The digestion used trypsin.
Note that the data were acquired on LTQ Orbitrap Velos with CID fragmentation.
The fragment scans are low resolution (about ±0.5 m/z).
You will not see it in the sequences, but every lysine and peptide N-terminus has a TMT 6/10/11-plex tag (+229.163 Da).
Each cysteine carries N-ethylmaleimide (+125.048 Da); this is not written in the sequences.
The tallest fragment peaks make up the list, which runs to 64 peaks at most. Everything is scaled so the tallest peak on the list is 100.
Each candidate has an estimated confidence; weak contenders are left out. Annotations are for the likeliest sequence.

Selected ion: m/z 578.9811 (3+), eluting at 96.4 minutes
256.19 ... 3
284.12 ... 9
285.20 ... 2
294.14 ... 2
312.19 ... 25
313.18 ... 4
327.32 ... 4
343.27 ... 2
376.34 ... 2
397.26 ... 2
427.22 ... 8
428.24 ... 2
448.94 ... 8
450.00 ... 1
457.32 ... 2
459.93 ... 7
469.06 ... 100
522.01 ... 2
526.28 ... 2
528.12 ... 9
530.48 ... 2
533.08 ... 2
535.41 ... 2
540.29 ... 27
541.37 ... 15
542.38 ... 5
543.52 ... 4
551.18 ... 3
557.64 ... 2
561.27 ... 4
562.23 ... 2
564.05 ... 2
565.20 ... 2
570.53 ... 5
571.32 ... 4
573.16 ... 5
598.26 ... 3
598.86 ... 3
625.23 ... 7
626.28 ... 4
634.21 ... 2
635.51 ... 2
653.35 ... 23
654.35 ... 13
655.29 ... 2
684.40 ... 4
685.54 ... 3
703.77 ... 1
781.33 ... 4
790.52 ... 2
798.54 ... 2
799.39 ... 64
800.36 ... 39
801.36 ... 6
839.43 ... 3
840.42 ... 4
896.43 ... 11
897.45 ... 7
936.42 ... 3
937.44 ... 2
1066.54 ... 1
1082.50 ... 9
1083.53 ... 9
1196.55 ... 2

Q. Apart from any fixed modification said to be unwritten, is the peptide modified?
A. No, nothing to report.

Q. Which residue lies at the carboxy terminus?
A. That is arginine (R).

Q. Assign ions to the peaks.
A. y2 (312.19) | y3 (427.22) | y4 (540.29) | y5 (653.35) | y5++ (327.32) | y6 (839.43) | y7 (936.42) | y7++ (469.06) | b1 (343.27) | b2 (571.32) | b3 (684.40) | b4 (799.39) | b5 (896.43) | b5++ (448.94) | b6 (1082.50) | b7++ (598.26) | y2-H2O (294.14) | y3 isotope (428.24) | b4 isotope (800.36) | b5 isotope (897.45)

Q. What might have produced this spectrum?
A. ICIDPWLLDHR (99%)

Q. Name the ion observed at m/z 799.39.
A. The ion observed at m/z 799.39 is b4. It represents the first 4 residues (ICID), charge 1+.

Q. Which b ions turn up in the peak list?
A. b1, b2, b3, b4, b5, b6 and b7.

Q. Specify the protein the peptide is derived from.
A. E3 ubiquitin-protein ligase RNF149 (Rnf149, Q3U2C5), residues 290 to 300.

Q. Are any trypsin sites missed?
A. There are none.